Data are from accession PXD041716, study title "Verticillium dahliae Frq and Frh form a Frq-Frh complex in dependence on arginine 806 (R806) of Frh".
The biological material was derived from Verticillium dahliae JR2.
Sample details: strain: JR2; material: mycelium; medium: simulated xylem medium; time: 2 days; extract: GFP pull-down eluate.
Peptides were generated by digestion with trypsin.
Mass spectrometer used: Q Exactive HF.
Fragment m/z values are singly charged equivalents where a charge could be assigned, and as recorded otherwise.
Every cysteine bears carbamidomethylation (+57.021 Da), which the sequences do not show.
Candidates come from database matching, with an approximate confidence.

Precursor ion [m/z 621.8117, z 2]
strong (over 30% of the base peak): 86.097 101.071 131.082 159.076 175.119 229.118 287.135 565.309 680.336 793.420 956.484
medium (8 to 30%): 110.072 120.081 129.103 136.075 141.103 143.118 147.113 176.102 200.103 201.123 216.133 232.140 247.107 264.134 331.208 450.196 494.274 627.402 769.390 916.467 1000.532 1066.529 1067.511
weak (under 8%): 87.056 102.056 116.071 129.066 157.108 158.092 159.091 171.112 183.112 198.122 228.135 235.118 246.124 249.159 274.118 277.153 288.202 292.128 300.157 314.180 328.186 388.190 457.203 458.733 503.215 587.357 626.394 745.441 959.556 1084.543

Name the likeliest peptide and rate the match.
SAQYLDAYVGR
ID confidence: 99%

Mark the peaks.
y1 (175.119) | y2 (232.140) | y3 (331.208) | y4 (494.274) | y5 (565.309) | y6 (680.336) | y7 (793.420) | y8 (956.484) | y9 (1084.543) | b2 (159.076) | b3 (287.135) | b4 (450.196) | y1-H2O (157.108) | y1-NH3 (158.092) | y3-NH3 (314.180) | y9-H2O (1066.529) | y9-NH3 (1067.511) | a2 (131.082) | internal AQ (200.103) | internal LD-CO (201.123) | internal LD (229.118) | internal YL-CO (249.159) | internal QY-CO (264.134) | internal YL (277.153) | internal QY (292.128) | internal LDA (300.157) | immonium L/I (86.097) | immonium Q (101.071) | immonium Y (136.075)